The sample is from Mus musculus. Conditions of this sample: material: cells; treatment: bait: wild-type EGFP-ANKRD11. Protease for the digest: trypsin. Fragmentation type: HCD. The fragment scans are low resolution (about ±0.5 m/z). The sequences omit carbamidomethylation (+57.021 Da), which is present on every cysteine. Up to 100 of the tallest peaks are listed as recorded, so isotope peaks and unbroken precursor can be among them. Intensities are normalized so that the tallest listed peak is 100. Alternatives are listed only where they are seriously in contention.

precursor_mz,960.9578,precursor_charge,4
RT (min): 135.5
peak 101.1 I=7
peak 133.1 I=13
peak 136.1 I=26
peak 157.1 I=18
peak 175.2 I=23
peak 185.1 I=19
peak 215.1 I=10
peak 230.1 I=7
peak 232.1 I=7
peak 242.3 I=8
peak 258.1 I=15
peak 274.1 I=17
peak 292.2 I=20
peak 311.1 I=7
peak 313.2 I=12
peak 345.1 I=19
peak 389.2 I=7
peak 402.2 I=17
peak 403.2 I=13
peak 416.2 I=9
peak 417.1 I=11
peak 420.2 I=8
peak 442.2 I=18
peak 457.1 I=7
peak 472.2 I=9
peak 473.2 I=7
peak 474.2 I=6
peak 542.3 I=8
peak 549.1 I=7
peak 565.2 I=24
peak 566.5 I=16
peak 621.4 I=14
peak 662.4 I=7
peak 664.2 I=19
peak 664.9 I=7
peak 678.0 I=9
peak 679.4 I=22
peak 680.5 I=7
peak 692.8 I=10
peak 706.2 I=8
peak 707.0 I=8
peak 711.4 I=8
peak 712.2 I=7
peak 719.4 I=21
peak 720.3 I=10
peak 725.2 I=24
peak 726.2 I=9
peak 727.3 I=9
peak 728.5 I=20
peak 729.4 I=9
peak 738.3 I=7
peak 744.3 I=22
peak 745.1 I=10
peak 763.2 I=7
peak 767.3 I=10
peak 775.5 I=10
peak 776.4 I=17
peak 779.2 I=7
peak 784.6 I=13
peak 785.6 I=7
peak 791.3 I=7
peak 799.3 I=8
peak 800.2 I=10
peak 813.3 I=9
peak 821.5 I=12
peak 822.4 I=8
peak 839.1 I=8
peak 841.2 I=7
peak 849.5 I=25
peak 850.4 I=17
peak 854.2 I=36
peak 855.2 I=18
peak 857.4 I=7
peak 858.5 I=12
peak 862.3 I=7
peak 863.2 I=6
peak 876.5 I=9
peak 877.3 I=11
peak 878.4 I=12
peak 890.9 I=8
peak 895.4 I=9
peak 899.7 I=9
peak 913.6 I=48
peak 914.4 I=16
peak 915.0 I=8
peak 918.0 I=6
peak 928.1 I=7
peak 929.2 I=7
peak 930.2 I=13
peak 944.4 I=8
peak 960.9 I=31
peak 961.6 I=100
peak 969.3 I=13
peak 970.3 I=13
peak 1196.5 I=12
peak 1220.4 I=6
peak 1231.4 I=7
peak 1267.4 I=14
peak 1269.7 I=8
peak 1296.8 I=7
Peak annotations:
- 175.2: y1+ +R
- 274.1: y2+ +V
- 402.2: y3+ +Q
- 565.2: y4+ +Y
- 725.2: y5+ +C
- 854.2: y6+ +E
- 969.3: y7+ +D
- 542.3: y8++ +N
- 1196.5: y9+ +I
- 1267.4: y10+ +A
- 185.1: b2+ +LA
- 313.2: b3+ +Q
- 442.2: b4+ +E
- 862.3: b7+ +PCY
- 621.4: b10++ +HEI
- 678.0: b11++ +I
- 728.5: b12++ +T
- 849.5: b14++ +LE
- 913.6: b15++ +Q
- 1231.4: b20++
- 157.1: a2+
- 136.1: imm. Y
- 726.2: y5+ iso1
- 855.2: y6+ iso1
Proposed peptide: LAQEPCYHEIITLEQYQLCALAINDECYQVR (99%)
Mods: only the fixed ones
Error: +1.7 ppm
Cleavages seen: 20 of 30
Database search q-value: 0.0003
Protein's organism: Mus musculus
Measured neutral mass: 3839.802 Da